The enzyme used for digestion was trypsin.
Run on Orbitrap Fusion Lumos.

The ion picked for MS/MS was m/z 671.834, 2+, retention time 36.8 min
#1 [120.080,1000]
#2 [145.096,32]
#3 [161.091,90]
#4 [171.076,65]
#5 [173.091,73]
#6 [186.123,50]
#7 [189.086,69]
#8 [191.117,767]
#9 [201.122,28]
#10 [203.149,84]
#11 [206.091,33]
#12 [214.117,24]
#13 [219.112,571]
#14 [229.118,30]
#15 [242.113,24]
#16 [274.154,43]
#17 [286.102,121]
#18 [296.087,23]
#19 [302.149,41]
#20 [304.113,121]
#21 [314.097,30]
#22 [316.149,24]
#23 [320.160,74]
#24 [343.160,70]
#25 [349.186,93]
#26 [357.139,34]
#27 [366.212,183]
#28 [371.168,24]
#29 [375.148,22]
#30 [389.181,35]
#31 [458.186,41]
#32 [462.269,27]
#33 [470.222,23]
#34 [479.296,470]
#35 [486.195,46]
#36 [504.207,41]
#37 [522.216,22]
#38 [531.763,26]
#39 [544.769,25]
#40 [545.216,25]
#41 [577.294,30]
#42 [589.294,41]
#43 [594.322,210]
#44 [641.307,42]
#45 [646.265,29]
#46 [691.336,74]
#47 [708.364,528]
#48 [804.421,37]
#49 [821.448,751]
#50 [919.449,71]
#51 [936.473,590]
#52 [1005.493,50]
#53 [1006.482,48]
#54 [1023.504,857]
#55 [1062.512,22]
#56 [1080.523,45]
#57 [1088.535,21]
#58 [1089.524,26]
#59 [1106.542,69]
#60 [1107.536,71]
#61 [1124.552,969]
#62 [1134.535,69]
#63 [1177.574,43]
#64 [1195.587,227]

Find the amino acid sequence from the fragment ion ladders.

The neutral mass calculated from the precursor m/z 671.834 and charge 2+ is 1341.653 Da.

For the y series, read from the C-terminus and start from water plus a proton (19.018):
y ion 203.149: +184.131 = a gap, perhaps A + L/I
y ion 366.212: +163.063 = Y
y ion 479.296: +113.084 = L/I
y ion 594.322: +115.026 = D
y ion 708.364: +114.042 = N
y ion 821.448: +113.084 = L/I
y ion 936.473: +115.025 = D
y ion 1023.504: +87.031 = S
y ion 1124.552: +101.048 = T
y ion 1195.587: +71.035 = A
Spacing between the final y ion and MH+: 147.07 = F

Starting from a proton (1.007), the b series reads from the N-terminus:
b2 219.112: +218.105 = a gap, perhaps A + F
b3 320.160: +101.048 = T
b5 522.216: +202.056 = a gap, perhaps D + S

So far the sequence reads FATSDLNDLY(184.131 Da), with masses in place of the unread parts. Each L may be isoleucine.

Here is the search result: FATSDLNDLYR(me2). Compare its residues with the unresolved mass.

R(me2) accounts for the 184.131 gap (calc. 184.132).
The peptide's calculated mass is 1341.656 Da.

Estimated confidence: high, 90%
What each peak is: imm F (120.080), y9 (1124.552), y8 (1023.504), a2 (191.117), y6 (821.448), y7 (936.473), b2 (219.112), y5 (708.364), y3 (479.296), y10 (1195.587), y4 (594.322), y2 (366.212), int. TSD-H2O (286.102), int. TSD (304.113), y2-NH3 (349.186), int. TS-CO (161.091), y1 (203.149), b3 (320.160), y5-NH3 (691.336), int. AT (173.091), y7-NH3 (919.449), y9-NH3 (1107.536), int. DLN (343.160), int. TS (189.086), y9-H2O (1106.542), int. TS-H2O (171.076), y8-H2O (1005.493), y1-NH3 (186.123), y8-NH3 (1006.482), y10-H2O (1177.574), b3-H2O (302.149), b5-H2O (504.207), y10-H2O++ (589.294), int. DLND (458.186), y6-NH3 (804.421), b4-H2O (389.181), int. AT-CO (145.096), y4-NH3 (577.294), int. DL (229.118), int. DL-CO (201.122), y3-NH3 (462.269), int. SDL (316.149), int. ATSD (375.148), b5 (522.216)